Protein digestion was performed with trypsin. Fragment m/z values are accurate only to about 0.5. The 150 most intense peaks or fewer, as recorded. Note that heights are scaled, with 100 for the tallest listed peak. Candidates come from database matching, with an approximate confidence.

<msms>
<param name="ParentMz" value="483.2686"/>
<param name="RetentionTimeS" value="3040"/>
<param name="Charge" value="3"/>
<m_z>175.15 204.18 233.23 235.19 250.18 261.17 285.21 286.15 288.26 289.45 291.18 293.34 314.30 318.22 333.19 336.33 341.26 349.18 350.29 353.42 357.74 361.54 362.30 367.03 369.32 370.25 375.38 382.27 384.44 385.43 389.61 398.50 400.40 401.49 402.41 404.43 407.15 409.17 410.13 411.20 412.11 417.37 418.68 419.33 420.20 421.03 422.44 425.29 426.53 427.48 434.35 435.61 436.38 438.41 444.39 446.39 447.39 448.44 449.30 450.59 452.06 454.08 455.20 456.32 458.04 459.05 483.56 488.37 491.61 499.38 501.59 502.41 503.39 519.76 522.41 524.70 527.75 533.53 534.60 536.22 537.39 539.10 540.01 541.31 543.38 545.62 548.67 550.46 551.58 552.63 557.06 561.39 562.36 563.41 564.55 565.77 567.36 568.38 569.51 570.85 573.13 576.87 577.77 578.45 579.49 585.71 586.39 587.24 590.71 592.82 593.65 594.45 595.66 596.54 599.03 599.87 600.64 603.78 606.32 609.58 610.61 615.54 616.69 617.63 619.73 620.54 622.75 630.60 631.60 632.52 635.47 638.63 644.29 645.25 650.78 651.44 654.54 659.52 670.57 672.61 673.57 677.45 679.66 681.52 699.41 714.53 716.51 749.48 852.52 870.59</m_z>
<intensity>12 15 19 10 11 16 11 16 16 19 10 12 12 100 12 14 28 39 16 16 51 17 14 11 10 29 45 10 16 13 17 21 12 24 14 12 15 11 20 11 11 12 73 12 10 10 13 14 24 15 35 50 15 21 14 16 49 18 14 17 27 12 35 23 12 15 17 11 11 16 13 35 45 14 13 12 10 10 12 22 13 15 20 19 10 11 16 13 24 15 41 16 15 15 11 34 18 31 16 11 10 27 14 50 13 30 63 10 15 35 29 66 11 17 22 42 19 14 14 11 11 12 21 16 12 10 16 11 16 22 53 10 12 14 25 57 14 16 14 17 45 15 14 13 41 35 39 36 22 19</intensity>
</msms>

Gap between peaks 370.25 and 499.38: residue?
It works out to 129.13, which fits glutamate (E) (residue mass 129.04).

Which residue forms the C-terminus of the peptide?
Lysine (K).

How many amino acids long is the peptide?
Number of residues: 14.

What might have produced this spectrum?
KLQESLNGLFGGGK 0.99

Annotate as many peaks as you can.
m/z 204.18: y2
m/z 261.17: y3
m/z 318.22: y4
m/z 578.45: y6
m/z 635.47: y7
m/z 749.48: y8
m/z 375.38: y8 2+
m/z 540.01: y11 2+
m/z 370.25: b3
m/z 499.38: b4
m/z 586.39: b5
m/z 699.41: b6
m/z 870.59: b8
m/z 435.61: b8 2+
m/z 565.77: b10 2+
m/z 594.45: b11 2+
m/z 651.44: b13 2+
m/z 568.38: b5-H2O
m/z 579.49: y6 13C
m/z 587.24: b5 13C

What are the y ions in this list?
y2, y3, y4, y6, y7, y8 and y11.

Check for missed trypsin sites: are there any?
Count: 1. Location: after K1.

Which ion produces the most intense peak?
m/z 318.22 is identified as y4, representing the last 4 residues (GGGK), charge 1+.